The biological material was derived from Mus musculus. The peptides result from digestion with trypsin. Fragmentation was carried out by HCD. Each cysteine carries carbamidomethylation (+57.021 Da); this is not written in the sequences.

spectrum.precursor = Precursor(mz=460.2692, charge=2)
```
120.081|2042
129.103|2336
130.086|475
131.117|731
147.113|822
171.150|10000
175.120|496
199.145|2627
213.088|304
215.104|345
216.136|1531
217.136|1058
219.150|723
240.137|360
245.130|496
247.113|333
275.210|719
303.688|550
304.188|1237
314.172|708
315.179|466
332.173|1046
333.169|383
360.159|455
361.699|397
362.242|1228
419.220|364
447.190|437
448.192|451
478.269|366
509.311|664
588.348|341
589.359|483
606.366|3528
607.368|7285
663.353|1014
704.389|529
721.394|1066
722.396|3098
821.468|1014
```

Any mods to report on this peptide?
None to report.

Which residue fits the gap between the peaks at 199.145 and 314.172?
The residue matching the gap of 115.027 is aspartate (D), residue mass 115.027.

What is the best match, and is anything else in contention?
VVDPFSKK 0.99

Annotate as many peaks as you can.
immonium F at 120.081; y1-H2O at 129.103; y1-NH3 at 130.086; y1 at 147.113; a2 at 171.150; b2 at 199.145; internal DP at 213.088; internal VD at 215.104; internal SK at 216.136; internal PF-CO at 217.136; internal PF at 245.130; y2 at 275.210; y5^2 at 303.688; b3 at 314.172; internal DPF at 360.159; y3 at 362.242; internal DPFS at 447.190; y4 at 509.311; y5-H2O at 588.348; y5 at 606.366; y6 at 721.394